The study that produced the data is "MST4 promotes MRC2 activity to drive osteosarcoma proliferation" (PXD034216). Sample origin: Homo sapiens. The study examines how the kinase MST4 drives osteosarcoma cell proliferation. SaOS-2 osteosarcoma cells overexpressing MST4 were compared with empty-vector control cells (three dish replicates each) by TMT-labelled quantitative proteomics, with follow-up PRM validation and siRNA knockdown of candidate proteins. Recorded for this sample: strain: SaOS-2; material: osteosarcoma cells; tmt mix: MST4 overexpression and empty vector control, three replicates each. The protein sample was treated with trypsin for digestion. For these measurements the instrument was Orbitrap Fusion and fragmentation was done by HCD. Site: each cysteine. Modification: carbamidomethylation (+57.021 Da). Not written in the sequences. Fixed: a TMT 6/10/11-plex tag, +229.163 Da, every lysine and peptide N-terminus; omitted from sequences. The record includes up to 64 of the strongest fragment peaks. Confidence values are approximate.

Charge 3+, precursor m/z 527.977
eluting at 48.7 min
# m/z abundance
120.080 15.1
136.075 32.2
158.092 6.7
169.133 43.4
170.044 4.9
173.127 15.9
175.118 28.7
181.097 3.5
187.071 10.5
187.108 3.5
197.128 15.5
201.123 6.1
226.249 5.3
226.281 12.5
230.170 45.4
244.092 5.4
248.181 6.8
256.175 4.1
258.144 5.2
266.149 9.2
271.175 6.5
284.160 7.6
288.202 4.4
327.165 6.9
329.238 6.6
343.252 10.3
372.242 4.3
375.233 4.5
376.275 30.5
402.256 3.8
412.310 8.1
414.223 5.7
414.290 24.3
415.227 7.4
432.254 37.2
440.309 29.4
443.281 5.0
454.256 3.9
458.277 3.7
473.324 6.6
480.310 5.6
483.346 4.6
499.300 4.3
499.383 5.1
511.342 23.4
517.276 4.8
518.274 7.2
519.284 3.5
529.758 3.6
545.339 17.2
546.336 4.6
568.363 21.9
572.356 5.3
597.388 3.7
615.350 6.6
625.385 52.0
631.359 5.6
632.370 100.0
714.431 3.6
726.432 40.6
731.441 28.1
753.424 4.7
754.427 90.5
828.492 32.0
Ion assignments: 175.118: y1 +R; 288.202: y2 +L; 375.233: y3 +S; 432.254: y4 +G; 545.339: y5 +L; 632.370: y6 +S; 731.441: y7 +V; 828.492: y8 +P; 440.309: b2 +PL; 511.342: b3 +A; 568.363: b4 +G; 625.385: b5 +G; 754.427: b6 +E; 158.092: y1-NH3; 271.175: y2-NH3; 415.227: y4-NH3; 615.350: y6-NH3; 412.310: a2; 483.346: a3; 597.388: a5; 726.432: a6; 169.133: int(PV-CO); 173.127: int(SL-CO); 187.071: int(GE); 187.108: int(VS); 197.128: int(PV); 201.123: int(SL); 244.092: int(GGE); 258.144: int(SLG); 266.149: int(PVS-H2O); 284.160: int(PVS); 230.170: intact tag
Interpretation: PLAGGEPVSLGSLR
Assignment confidence: confident, 99%
Molecular formula: C67[13C]4H121N18[15N]O21
Monoisotopic mass: 1580.9089 Da
Taxon: Homo sapiens
Observed mass: 1580.909 Da
Stretches of unproven order: P1-L2